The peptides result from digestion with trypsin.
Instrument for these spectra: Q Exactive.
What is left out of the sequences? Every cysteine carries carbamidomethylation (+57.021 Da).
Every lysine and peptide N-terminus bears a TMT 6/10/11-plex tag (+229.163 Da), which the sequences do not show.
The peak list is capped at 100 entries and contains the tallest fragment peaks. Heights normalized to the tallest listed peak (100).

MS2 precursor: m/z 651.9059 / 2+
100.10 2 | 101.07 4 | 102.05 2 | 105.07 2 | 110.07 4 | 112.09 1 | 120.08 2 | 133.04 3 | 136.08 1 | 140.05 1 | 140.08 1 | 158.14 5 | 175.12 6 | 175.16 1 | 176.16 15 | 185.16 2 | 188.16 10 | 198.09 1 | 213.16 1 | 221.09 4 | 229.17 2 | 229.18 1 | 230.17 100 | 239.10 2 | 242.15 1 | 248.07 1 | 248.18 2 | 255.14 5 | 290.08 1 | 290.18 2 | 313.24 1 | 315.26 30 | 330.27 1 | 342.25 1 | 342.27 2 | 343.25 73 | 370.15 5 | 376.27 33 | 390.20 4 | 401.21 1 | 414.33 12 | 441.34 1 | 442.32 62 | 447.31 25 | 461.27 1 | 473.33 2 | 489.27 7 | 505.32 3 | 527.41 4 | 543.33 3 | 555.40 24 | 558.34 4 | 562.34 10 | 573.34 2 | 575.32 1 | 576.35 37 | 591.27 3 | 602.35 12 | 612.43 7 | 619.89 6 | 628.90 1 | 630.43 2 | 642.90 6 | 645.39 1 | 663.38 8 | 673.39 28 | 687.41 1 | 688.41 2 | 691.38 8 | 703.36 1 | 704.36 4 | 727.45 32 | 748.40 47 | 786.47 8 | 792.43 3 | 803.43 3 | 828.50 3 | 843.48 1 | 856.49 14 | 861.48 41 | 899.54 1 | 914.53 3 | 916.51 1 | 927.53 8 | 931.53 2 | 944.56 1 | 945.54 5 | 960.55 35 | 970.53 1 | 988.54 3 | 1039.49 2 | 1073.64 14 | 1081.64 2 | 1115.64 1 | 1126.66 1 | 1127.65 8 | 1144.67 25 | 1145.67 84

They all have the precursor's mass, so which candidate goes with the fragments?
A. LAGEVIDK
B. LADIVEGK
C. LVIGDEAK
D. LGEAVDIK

C, i.e. LVIGDEAK. Matched fragment ions of the b and y series: 4 for A, 5 for B, 14 for C and 4 for D.

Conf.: 99%
Fragment assignments: 102.05 imm(E); 185.16 VI-CO internal; 213.16 VI internal; 230.17 whole tag; 315.26 a1; 343.25 b1; 376.27 y1; 414.33 a2; 442.32 b2; 447.31 y2; 527.41 a3; 555.40 b3; 558.34 y3-H2O; 576.35 y3; 612.43 b4; 642.90 p-H2O++; 691.38 y4; 727.45 b5; 748.40 y5; 828.50 a6; 843.48 y6-H2O; 856.49 b6; 861.48 y6; 899.54 a7; 927.53 b7; 960.55 y7